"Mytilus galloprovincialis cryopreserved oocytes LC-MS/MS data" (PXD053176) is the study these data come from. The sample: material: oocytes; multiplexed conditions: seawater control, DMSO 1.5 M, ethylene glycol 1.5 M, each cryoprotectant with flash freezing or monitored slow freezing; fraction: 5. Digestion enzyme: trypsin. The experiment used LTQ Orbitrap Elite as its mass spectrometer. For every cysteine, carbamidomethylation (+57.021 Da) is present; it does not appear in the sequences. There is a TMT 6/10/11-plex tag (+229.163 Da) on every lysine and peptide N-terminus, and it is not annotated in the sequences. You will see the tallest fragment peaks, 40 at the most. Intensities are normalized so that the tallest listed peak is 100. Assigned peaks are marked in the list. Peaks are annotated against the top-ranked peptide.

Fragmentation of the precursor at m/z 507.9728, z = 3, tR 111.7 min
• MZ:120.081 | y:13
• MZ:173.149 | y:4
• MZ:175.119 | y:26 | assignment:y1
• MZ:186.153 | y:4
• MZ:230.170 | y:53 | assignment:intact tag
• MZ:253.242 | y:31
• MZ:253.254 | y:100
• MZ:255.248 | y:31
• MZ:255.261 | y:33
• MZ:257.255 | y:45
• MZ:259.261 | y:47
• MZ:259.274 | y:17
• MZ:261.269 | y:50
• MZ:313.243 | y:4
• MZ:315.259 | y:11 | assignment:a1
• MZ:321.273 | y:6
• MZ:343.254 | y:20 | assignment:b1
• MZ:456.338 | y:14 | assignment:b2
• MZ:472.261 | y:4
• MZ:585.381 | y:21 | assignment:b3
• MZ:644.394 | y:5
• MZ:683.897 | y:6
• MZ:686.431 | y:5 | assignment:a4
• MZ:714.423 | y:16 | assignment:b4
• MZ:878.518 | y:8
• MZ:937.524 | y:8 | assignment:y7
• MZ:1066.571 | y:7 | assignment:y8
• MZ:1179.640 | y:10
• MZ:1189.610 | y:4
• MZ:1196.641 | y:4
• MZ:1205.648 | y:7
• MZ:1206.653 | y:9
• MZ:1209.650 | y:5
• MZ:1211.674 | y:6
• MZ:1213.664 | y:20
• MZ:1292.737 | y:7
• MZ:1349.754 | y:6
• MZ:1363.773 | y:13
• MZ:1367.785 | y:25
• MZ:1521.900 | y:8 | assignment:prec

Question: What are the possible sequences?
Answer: LLEENHRLLR (confidence 0.99)

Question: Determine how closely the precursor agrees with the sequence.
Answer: Referenced to the computed m/z of 507.9736, the error is -1.6 ppm.